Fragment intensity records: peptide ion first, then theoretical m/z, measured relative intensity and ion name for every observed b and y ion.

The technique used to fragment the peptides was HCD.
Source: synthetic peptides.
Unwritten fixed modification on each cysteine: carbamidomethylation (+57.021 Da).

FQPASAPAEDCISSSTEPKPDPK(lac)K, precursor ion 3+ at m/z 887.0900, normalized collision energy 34
147.113 229 y1
276.134 481 b2
347.229 93 y2
444.282 999 y3
656.361 313 y5
881.509 458 y7
1111.599 118 y9
1198.631 122 y10
1285.663 112 y11
1372.695 275 y12
1485.780 104 y13

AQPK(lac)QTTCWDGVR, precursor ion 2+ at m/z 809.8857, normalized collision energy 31
175.119 414 y1
200.103 739 b2
274.187 15 y2
297.156 35 b3
331.209 999 y3
414.217 88 b7++
446.236 138 y4
497.272 45 b4
632.315 91 y5
792.346 8 y6
987.456 9 b8
994.441 6 y8
1122.500 42 y9
1444.653 14 b12

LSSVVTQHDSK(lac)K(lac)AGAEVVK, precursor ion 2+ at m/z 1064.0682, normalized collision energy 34
147.113 615 y1
201.123 341 b2
246.181 915 y2
288.155 344 b3
345.250 458 y3
387.224 344 b4
474.292 256 y4
602.351 608 y6
673.388 632 y7
706.873 369 y12++
715.398 147 b7
727.878 229 b12++
821.426 214 y14++
852.457 137 b8
873.504 356 y8
891.947 140 b16++
920.494 121 y16++
967.484 326 b9
1054.516 262 b10
1073.620 190 y9
1160.652 473 y10
1254.632 474 b11
1275.679 573 y11
1412.738 999 y12
1454.749 318 b12
1525.786 387 b13
1540.797 192 y13
1641.844 519 y14
1782.887 263 b16

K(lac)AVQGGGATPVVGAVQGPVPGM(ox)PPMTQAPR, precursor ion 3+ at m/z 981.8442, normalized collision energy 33
175.119 225 y1
272.160 94 b2
272.172 96 y2
343.209 83 y3
371.229 159 b3
400.708 38 y7++
421.722 63 b9++
449.234 311 y8++
470.248 63 b10++
499.287 100 b4
519.783 84 b11++
522.752 41 y9++
556.309 28 b5
569.317 91 b12++
572.315 91 y5
597.828 196 b13++
599.789 424 y11++
613.330 37 b6
633.346 56 b14++
670.352 34 b7
697.850 35 y13++
726.360 36 y14++
741.389 105 b8
775.420 37 b17++
800.408 124 y7
842.437 302 b9
897.461 999 y8
939.489 664 b10
1038.558 151 b11
1101.518 57 y10
1137.626 96 b12
1198.571 638 y11
1265.685 74 b14
1297.639 41 y12
1394.692 172 y13
1451.713 203 y14
1549.833 47 b17
1579.772 43 y15